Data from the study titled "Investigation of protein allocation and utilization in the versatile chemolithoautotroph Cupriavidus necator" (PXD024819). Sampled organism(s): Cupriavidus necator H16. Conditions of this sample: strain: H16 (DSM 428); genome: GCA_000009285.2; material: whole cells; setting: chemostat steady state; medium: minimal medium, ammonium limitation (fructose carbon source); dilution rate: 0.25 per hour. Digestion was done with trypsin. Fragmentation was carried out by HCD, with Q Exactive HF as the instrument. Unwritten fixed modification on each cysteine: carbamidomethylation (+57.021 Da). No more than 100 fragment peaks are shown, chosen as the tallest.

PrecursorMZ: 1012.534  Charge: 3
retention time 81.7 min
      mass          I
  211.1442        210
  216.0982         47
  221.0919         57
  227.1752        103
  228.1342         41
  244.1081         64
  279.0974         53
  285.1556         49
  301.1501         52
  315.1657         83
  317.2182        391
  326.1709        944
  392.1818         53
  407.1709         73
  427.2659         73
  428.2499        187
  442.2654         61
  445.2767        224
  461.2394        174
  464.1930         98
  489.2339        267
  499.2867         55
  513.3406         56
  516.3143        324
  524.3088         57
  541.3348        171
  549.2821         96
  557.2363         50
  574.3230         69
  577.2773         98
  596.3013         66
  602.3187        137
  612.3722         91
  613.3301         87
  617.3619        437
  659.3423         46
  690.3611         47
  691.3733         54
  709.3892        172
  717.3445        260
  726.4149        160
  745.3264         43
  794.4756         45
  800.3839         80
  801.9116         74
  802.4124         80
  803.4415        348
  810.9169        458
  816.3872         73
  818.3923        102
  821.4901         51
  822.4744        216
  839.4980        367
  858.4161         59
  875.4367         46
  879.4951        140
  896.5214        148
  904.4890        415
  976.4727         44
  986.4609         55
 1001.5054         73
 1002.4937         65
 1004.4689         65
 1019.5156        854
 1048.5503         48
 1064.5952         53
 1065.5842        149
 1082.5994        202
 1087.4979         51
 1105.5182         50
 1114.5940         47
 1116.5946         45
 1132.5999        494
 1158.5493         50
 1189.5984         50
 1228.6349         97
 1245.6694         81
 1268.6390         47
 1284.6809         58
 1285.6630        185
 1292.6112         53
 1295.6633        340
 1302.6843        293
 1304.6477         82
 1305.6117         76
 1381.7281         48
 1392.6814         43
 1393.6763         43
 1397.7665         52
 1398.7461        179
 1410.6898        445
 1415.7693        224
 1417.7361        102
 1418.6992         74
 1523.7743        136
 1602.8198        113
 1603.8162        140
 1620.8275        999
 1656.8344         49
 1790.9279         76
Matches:
1. LLTNVANIGWYGLPLDYLDTWTAQIGK - high
PTMs: none
Bond coverage: 22 of 26
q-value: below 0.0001
From protein: Insulinase family protein (H16_A0365, Q0KEQ5)
Location: 397-423
Taxon: Cupriavidus necator
Measured neutral mass: 3034.580 Da
Residues the ladder does not order: T3-N4, I25-K27
Peaks accounted for: 1620.8275 y14 | 326.1709 int. PLD | 1019.5156 y9 | 1132.5999 y10 | 810.9169 y14²⁺ | 1410.6898 y12 | 617.3619 y6 | 904.4890 y8 | 317.2182 y3 | 839.4980 b8 | 803.4415 y7 | 1295.6633 y11 | 516.3143 y5 | 1302.6843 b12 | 489.2339 int. PLDY | 717.3445 int. PLDYLD | 445.2767 y4 | 1415.7693 b13 | 822.4744 b8-NH3 | 211.1442 int. LP | 1082.5994 b10 | 428.2499 y4-NH3 | 1285.6630 b12-NH3 | 1398.7461 b13-NH3 | 709.3892 b7-NH3 | 541.3348 b5 | 726.4149 b7 | 896.5214 b9 | 879.4951 b9-NH3 | 1603.8162 y14-H2O isotope | 602.3187 int. PLDYL | 1523.7743 y13 | 1602.8198 y14-H2O | 227.1752 b2 | 464.1930 int. GWYG | 1228.6349 b11-NH3 | 612.3722 b6 | 315.1657 int. TNV | 1245.6694 b11 | 802.4124 y14-H2O²⁺ isotope | 1790.9279 y16 | 801.9116 y14-H2O²⁺ | 1001.5054 y9-H2O | 407.1709 int. GWY | 427.2659 y4-H2O | 1002.4937 y9-NH3 | 244.1081 int. GW | 442.2654 b4 | 1284.6809 b12-H2O | 524.3088 b5-NH3 | 221.0919 int. YG | 513.3406 a5 | 499.2867 y5-NH3 | 392.1818 int. LDY | 1064.5952 b10-H2O | 279.0974 int. DY | 301.1501 int. TAQ | 1397.7665 b13-H2O | 821.4901 b8-H2O | 285.1556 int. NVA | 1114.5940 y10-H2O | 216.0982 int. TN | 1393.6763 y12-NH3 | 1392.6814 y12-H2O | 228.1342 int. NI